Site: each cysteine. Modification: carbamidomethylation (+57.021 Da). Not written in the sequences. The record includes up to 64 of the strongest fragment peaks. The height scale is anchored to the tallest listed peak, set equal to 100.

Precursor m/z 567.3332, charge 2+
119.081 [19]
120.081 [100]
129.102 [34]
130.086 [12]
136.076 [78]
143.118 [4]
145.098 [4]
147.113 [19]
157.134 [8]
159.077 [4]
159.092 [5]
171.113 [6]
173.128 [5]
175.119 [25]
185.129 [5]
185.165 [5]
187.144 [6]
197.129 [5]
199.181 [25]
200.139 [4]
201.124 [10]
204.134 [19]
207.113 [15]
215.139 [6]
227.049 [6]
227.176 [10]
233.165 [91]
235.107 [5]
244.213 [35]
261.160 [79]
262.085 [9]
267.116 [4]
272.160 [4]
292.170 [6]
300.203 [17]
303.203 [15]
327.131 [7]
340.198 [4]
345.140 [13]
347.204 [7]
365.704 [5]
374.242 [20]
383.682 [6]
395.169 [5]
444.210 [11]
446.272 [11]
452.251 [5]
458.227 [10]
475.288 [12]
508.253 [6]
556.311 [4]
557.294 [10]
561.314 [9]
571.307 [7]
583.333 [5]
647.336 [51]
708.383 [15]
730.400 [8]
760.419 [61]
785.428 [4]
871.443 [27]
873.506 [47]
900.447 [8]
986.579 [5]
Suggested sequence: FLIIGDTAVGK
Match probability: 99%
Modifications: none; Elemental formula: C53H88N12O15
Peaks accounted for: 120.081 imm(F); 129.102 y1-H2O+; 130.086 y1-NH3+; 143.118 IG-CO internal; 147.113 y1+; 171.113 IG internal; 199.181 LI-CO internal; 204.134 y2+; 227.176 LI internal; 233.165 a2+; 261.160 b2+; 272.160 TAV internal; 303.203 y3+; 345.140 GDTA internal; 374.242 b3+; 475.288 y5+; 647.336 y7+; 760.419 b7+; 873.506 y9+; 986.579 y10+

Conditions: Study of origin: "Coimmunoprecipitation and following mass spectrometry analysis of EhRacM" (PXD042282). Sample organism: Entamoeba histolytica HM-1:IMSS. Experimental condition: strain: HM-1:IMSS; material: trophozoites; genotype: HA-EhRacM overexpression; treatment: DSP crosslinking; medium: BIS medium; extract: anti-HA co-immunoprecipitation eluate. The digesting enzyme was trypsin. Instrument for these spectra: Orbitrap Fusion Lumos.